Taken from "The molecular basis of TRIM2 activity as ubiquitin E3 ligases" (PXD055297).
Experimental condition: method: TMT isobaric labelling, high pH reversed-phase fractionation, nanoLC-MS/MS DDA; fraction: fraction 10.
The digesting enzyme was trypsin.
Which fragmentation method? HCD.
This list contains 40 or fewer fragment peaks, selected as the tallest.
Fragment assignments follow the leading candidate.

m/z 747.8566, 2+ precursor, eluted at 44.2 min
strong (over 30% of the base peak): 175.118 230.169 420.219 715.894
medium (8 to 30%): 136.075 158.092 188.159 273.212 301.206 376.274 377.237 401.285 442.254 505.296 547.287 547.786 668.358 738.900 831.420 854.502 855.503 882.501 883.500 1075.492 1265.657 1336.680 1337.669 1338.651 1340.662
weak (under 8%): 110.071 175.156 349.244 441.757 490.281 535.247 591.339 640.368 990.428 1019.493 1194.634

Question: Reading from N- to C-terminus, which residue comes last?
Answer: Arginine (R).

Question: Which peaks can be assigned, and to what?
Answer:
y1 +R 175.118
y4 +TSG 420.219
y5 +D 535.247
y8 +YYE 990.428
b1 +(tmt)-F 377.237
b2 +Q 505.296
b3 +Y 668.358
b4 +Y 831.420
b6 +ED 1075.492
y1-NH3 158.092
a1 349.244
a3 640.368
Imm-Y 136.075
whole tag 230.169

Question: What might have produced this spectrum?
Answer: (tmt)-FQYYEDTSGR
Reliability: 0.99

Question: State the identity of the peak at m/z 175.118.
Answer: m/z 175.118 is identified as y1, representing the last residue (R), charge 1+.

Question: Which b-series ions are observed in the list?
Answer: b1, b2, b3, b4 and b6.